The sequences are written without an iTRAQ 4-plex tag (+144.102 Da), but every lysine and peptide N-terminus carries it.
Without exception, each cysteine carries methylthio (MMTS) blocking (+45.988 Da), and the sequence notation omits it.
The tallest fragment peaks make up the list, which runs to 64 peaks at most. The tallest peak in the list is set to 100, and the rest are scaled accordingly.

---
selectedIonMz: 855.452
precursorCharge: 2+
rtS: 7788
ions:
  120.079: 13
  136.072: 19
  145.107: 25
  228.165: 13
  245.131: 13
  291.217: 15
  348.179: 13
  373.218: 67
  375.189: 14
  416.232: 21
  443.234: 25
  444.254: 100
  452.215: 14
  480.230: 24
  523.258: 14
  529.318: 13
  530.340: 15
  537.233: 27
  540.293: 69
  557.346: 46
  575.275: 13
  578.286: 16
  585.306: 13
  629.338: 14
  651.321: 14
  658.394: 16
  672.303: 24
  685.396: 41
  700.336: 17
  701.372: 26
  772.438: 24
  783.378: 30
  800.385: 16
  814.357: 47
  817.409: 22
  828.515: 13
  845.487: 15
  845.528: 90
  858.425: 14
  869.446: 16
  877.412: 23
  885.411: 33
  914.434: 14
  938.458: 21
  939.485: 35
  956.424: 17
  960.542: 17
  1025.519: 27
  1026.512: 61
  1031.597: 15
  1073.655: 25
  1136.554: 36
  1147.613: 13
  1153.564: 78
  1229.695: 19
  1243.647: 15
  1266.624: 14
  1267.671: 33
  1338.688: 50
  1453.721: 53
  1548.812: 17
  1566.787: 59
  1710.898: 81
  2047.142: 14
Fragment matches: 938.458 = y7+, 1025.519 = y8+, 1153.564 = y9+, 1266.624 = y10+, 373.218 = b2+, 444.254 = b3+, 557.346 = b4+, 685.396 = b5+, 772.438 = b6+, 1136.554 = y9-NH3+, 120.079 = imm. F, 136.072 = imm. Y
Likeliest peptide: LDALQSPYNLFER, probable
Mods: only the fixed ones | Chemical formula: C75[13C]3H120N19[15N]O23 | Monoisotopic mass: 1708.8906 Da | Share of listed intensity explained: 27% | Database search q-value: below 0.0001 | Taxon: Acidithiobacillus ferrooxidans | Order taken from the database: L1-D2, P7-R13

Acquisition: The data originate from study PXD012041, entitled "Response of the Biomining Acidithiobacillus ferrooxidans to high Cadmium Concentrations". This sample is of Acidithiobacillus ferrooxidans ATCC 53993 origin. Experimental condition: strain: ATCC 53993; material: cells; itraq mix: control (114), adapted to 100 mM CdSO4 (115), 60 min shock in 75 mM CdSO4 (116). Proteolytic enzyme: trypsin. Run on TripleTOF 5600.